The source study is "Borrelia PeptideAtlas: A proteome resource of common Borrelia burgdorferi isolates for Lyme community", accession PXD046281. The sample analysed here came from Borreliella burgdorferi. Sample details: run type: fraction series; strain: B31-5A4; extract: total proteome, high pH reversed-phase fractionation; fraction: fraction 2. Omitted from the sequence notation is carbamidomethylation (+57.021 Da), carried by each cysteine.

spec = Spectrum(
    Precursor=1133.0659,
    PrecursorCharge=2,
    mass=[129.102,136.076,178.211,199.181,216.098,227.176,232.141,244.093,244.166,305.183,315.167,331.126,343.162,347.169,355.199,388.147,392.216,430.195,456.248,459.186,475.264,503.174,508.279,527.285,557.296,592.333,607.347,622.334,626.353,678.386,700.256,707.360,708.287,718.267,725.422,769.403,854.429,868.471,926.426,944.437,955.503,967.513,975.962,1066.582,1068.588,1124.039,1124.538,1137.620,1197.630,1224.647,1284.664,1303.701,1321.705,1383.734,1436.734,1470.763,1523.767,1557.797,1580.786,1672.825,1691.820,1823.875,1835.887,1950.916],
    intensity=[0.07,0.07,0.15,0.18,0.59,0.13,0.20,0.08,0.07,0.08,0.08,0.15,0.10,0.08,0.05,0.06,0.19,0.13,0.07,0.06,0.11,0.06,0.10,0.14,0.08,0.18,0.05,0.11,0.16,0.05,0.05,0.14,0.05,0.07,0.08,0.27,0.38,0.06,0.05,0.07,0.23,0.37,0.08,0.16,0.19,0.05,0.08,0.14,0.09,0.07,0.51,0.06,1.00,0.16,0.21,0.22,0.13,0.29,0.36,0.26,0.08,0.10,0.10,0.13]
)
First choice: IISQN[Deamidated]QGSDPSAVIFDSISSAK
Probability: 95%
Other possibilities: nothing close
PTMs: deamidation on N5
Theoretical neutral mass: 2264.1172 Da
Precursor neutral mass: 2264.117 Da
Order not shown by the fragments: S3-Q4, S17-I18, S20-K22
Peak annotations: 129.102 y1-H2O, 199.181 a2, 216.098 internal-SQ, 227.176 b2, 244.093 internal-QN[Deamidated], 305.183 y3, 331.126 internal-SQN[Deamidated], 355.199 internal-PSAV, 388.147 internal-N[Deamidated]QGS, 392.216 y4, 459.186 internal-SQN[Deamidated]Q, 475.264 internal-VIFD, 557.296 b5, 592.333 y6, 707.360 y7, 854.429 y8, 926.426 b9-H2O, 944.437 b9, 967.513 y9, 1066.582 y10, 1137.620 y11, 1224.647 y12, 1303.701 y13-H2O, 1321.705 y13, 1436.734 y14, 1523.767 y15, 1580.786 y16, 1691.820 y17-NH3, 1823.875 y18